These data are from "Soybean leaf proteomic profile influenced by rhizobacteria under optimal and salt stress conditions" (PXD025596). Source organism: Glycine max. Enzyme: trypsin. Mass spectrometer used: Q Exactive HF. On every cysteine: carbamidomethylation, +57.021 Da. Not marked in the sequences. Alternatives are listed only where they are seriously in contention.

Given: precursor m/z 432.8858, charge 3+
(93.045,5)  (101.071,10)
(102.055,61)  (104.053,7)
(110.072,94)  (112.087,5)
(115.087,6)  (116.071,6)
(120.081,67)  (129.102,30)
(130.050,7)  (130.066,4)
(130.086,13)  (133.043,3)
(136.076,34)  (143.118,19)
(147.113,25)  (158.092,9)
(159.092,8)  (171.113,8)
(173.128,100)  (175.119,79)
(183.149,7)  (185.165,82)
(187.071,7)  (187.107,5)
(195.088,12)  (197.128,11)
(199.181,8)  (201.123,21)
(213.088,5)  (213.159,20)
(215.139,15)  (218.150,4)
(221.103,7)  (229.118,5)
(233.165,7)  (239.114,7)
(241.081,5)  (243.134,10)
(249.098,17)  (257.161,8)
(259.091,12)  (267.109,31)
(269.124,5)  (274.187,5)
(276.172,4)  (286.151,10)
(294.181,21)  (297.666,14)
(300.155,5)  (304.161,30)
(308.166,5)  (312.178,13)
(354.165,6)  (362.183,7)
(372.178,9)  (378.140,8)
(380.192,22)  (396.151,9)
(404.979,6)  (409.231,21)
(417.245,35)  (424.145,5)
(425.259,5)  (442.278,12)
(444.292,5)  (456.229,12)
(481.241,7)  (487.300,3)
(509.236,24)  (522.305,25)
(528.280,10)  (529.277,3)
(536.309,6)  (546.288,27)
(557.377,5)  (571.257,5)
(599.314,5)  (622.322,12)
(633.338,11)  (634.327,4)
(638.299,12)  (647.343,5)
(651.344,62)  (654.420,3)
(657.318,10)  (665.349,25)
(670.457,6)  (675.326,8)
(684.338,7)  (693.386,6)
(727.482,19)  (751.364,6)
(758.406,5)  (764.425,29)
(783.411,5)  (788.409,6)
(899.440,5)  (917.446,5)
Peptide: LEHELEELER
Assignment confidence: 99%
Calculated mass: 1295.6357 Da; Precursor mass error: -0.1 ppm; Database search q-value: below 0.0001; Protein match: oligopeptidase A (LOC100776634, I1J4X9); Order not shown by the fragments: L1-E2
Labelled peaks: 110.072 = immonium H; 175.119 = y1; 102.055 = immonium E; 417.245 = y3; 304.161 = y2; 546.288 = y4; 509.236 = b4; 380.192 = b3; 215.139 = a2; 622.322 = b5; 243.134 = b2; 286.151 = y2-H2O; 528.280 = y4-H2O; 657.318 = y5-H2O; 158.092 = y1-NH3; 372.178 = internal ELE; 396.151 = internal EHE; 675.326 = y5; 378.140 = internal EHE-H2O; 362.183 = b3-H2O; 481.241 = a4; 788.409 = y6; 751.364 = b6; 354.165 = internal ELE-H2O; 899.440 = y7-H2O; 112.087 = immonium R-NH3
Probably mixed in: LVEGIVLDHGSR (3+), giving 213.159 = b2; 456.229 = y4; 571.257 = y5; 684.338 = y6; 783.411 = y7